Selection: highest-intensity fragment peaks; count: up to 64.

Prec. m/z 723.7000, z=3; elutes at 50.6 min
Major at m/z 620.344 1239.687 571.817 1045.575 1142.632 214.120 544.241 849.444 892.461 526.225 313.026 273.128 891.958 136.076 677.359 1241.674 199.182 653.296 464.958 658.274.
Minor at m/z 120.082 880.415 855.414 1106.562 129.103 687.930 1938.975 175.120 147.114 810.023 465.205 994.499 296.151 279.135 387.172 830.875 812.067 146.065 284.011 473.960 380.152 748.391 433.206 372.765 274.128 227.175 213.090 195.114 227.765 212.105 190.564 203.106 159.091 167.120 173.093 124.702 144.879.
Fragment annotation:
mz,ion
147.114,y1+
620.344,y5+
677.359,y6+
748.391,y7+
849.444,y8+
1045.575,y10+
1142.632,y11+
571.817,y11++
1239.687,y12+
891.958,y18++
273.128,b2+
387.172,b3+
129.103,y1-H2O+
146.065,a1+
167.120,internal PP-CO
173.093,internal TA
195.114,internal PP
212.105,internal NP
214.120,internal VN
544.241,internal PGSSSQ
159.091,immonium W
892.461,y18++ isotope
Peptide call: [+42.0106]-MVNPGSSSQPPPVTAGSLSWK 99%
PTMs: acetylation on the N-terminus | Monoisotopic mass: 2168.0572 Da | Error: +9.7 ppm | Matched intensity: 65% | Bonds covered: 10 of 20 | Protein match: LIM domain transcription factor LMO4 (LMO4, P61968) | Residues: 1-21

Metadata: The sample is from Homo sapiens. Digestion was done with trypsin. The fragments were produced by HCD.